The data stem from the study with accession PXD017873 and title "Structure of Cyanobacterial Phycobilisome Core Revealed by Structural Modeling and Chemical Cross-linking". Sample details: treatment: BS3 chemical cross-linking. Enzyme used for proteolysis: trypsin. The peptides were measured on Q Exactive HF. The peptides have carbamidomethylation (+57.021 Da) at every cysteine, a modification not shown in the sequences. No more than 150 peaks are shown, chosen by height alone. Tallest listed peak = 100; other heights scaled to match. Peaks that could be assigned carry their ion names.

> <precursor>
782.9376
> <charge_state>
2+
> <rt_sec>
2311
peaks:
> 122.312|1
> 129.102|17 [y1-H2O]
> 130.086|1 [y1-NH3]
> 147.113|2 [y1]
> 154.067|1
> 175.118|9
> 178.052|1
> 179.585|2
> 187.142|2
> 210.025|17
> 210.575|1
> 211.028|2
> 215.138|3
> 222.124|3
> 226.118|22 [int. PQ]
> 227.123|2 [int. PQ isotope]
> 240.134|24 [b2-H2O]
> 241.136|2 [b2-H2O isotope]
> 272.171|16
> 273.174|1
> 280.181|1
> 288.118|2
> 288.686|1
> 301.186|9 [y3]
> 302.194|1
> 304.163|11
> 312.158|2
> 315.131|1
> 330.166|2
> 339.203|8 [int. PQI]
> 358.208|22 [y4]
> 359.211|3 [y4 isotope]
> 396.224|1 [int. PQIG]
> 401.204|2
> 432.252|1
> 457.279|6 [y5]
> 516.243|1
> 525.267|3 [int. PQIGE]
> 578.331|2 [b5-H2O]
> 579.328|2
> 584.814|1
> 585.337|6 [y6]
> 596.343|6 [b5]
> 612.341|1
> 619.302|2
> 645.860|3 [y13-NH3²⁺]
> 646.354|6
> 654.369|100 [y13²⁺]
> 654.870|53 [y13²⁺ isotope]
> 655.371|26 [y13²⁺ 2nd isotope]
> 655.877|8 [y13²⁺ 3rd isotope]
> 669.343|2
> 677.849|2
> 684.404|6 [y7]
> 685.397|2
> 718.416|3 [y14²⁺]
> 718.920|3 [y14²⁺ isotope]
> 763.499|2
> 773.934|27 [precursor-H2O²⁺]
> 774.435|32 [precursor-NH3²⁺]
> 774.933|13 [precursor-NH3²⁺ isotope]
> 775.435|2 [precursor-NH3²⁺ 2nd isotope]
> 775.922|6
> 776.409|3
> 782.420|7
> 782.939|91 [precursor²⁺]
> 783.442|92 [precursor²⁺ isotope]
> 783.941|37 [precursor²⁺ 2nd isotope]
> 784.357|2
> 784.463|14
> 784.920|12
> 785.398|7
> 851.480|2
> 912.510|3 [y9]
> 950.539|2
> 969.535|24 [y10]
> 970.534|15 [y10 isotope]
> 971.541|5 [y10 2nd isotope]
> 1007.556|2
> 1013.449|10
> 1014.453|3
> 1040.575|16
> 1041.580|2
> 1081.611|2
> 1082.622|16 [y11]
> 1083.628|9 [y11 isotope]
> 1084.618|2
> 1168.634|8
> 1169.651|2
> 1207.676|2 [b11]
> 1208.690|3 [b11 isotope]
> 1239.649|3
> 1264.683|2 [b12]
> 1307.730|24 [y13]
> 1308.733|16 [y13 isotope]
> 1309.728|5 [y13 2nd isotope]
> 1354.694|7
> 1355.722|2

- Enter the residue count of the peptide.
  Length: 15 residues.

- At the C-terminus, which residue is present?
  Lysine, K.

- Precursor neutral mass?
  (m/z − 1.00728) × 2 = 1563.861 Da.

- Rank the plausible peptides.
  EKPQIGEVVQVGPGK
Confidence: 99%

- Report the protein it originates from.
  Co-chaperonin GroES (groES, Q05971), residues 41 to 55.

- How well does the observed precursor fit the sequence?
  Computed m/z 782.9383, giving -0.9 ppm error.

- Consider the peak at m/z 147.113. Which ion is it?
  mz=147.113; ion=y1; description=the last residue (K), charge 1+

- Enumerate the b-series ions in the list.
  b5, b11 and b12.